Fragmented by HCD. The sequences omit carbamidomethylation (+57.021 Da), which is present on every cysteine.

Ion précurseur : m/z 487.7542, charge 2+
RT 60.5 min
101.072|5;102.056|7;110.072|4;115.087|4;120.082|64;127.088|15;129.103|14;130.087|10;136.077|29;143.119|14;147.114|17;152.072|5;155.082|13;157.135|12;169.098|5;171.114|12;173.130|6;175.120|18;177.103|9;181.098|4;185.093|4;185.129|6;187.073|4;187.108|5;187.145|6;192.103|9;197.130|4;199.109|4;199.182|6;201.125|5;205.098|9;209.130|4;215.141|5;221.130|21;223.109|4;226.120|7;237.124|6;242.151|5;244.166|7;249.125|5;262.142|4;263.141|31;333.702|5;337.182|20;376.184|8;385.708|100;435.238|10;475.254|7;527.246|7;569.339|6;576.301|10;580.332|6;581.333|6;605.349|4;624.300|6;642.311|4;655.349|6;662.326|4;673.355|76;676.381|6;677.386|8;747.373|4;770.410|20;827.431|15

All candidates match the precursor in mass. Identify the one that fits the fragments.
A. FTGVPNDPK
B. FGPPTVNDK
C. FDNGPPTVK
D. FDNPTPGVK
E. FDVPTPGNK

Choice B, FGPPTVNDK. Count the b and y ions that match: 5 for A, 11 for B, 2 for C, 2 for D and 2 for E.

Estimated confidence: confident, 99%
Interpreted peaks:
- 120.082: imm(F)
- 127.088: internal GP-CO
- 129.103: y1-H2O
- 130.087: y1-NH3
- 147.114: y1
- 155.082: internal GP
- 171.114: internal PT-CO
- 173.130: internal TV-CO
- 177.103: a2
- 181.098: internal PT-H2O
- 199.109: internal PT
- 201.125: internal TV
- 205.098: b2
- 262.142: y2
- 337.182: y6(2+)
- 376.184: y3
- 385.708: y7(2+)
- 475.254: y4
- 527.246: internal PTVND
- 576.301: y5
- 624.300: internal PPTVND
- 655.349: y6-H2O
- 673.355: y6
- 770.410: y7
- 827.431: y8